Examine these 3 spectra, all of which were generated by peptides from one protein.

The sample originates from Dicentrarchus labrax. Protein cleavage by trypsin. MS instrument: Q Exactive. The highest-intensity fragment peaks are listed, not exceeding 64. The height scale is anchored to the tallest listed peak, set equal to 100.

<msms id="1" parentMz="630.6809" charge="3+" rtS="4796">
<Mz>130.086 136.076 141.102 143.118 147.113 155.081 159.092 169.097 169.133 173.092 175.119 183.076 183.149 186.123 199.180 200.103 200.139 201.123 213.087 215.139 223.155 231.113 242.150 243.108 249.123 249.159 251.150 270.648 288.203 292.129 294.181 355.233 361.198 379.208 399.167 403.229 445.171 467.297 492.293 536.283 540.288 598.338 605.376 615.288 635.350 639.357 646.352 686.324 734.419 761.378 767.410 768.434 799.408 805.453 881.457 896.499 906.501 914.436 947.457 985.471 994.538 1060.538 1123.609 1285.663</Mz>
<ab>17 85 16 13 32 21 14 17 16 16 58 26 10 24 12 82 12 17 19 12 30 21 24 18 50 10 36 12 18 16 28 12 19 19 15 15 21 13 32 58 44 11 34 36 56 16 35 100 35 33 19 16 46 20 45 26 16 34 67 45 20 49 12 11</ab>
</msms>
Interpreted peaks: 175.12 -> y1 +R | 403.23 -> y3 +LD | 540.29 -> y4 +H | 270.65 -> y4(2+) | 639.36 -> y5 +V | 767.41 -> y6 +Q | 881.46 -> y7 +N | 994.54 -> y8 +I | 1285.66 -> y10 +YQ | 251.15 -> b2 +HL | 379.21 -> b3 +Q | 492.29 -> b4 +I | 605.38 -> b5 +I | 768.43 -> b6 +Y | 896.50 -> b7 +Q | 361.20 -> b3-H2O | 223.16 -> a2 | 355.23 -> int LQI | 136.08 -> imm Y
Leading candidate: HLQIIYQINQVHLDR
Certainty: almost certain

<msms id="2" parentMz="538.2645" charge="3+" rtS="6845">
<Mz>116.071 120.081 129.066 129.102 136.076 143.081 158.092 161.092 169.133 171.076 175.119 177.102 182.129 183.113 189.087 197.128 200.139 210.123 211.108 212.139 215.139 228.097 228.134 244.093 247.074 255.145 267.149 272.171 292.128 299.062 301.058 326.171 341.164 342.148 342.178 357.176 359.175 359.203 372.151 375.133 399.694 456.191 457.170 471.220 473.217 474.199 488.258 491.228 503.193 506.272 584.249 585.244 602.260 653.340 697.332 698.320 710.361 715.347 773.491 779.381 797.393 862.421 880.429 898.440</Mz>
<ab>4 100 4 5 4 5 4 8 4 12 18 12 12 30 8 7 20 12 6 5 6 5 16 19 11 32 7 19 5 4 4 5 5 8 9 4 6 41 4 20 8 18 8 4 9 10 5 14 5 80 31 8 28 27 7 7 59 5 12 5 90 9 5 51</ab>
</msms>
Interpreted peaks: 175.12 -> y1 +R | 272.17 -> y2 +P | 359.20 -> y3 +S | 506.27 -> y4 +F | 653.34 -> y5 +F | 710.36 -> y6 +G | 797.39 -> y7 +S | 898.44 -> y8 +T | 228.13 -> b2 +QV | 359.18 -> b3 +M | 474.20 -> b4 +D | 602.26 -> b5 +Q | 715.35 -> b6 +I | 158.09 -> y1-NH3 | 255.15 -> y2-NH3 | 342.18 -> y3-NH3 | 488.26 -> y4-H2O | 779.38 -> y7-H2O | 880.43 -> y8-H2O | 210.12 -> b2-H2O | 211.11 -> b2-NH3 | 341.16 -> b3-H2O | 342.15 -> b3-NH3 | 456.19 -> b4-H2O | 457.17 -> b4-NH3 | 584.25 -> b5-H2O | 697.33 -> b6-H2O | 698.32 -> b6-NH3 | 200.14 -> a2 | 161.09 -> int TS-CO | 171.08 -> int TS-H2O | 189.09 -> int TS | 197.13 -> int IT-H2O | 215.14 -> int IT | 244.09 -> int DQ | 247.07 -> int MD | 292.13 -> int SGF | 357.18 -> int DQI | 375.13 -> int MDQ | 120.08 -> imm F
Leading candidate: QVMDQITSGFFSPR
Certainty: almost certain

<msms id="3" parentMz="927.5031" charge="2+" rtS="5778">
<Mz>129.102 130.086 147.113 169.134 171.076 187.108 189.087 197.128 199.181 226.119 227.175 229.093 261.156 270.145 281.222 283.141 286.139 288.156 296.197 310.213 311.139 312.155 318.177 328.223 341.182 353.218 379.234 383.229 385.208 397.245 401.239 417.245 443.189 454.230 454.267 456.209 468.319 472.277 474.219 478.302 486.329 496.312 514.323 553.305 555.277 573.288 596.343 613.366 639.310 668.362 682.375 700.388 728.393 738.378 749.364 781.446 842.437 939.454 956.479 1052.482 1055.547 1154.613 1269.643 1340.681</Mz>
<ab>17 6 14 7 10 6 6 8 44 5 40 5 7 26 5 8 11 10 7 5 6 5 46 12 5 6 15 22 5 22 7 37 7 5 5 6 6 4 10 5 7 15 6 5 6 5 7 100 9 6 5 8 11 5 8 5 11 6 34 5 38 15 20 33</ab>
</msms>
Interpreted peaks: 147.11 -> y1 +K | 261.16 -> y2 +N | 318.18 -> y3 +G | 417.25 -> y4 +V | 613.37 -> y6 +PV | 728.39 -> y7 +D | 842.44 -> y8 +N | 956.48 -> y9 +N | 1055.55 -> y10 +V | 1154.61 -> y11 +V | 1269.64 -> y12 +D | 1340.68 -> y13 +A | 227.18 -> b2 +LI | 328.22 -> b3 +T | 514.32 -> b5 +SV | 700.39 -> b7 +AD | 129.10 -> y1-H2O | 130.09 -> y1-NH3 | 596.34 -> y6-NH3 | 939.45 -> y9-NH3 | 310.21 -> b3-H2O | 397.25 -> b4-H2O | 496.31 -> b5-H2O | 682.38 -> b7-H2O | 781.45 -> b8-H2O | 199.18 -> a2 | 486.33 -> a5 | 169.13 -> int PV-CO | 171.08 -> int TS-H2O | 187.11 -> int SV | 189.09 -> int TS | 197.13 -> int PV | 229.09 -> int NN | 270.15 -> int TSV-H2O | 286.14 -> int VAD | 288.16 -> int TSV | 296.20 -> int PVV | 312.16 -> int DPV | 353.22 -> int PVVG | 385.21 -> int VADV | 401.24 -> int ITSV | 443.19 -> int VNND
Leading candidate: LITSVADVVNNDPVVGNK
Certainty: almost certain

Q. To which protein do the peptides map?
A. Alpha-1,4 glucan phosphorylase (pygl, A0A8C4IMS3).

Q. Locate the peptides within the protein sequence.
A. HLQIIYQINQVHLDR (437-451), LITSVADVVNNDPVVGNK (660-677), QVMDQITSGFFSPR (778-791).

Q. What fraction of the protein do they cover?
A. A total of 47 of 892 residues (5%).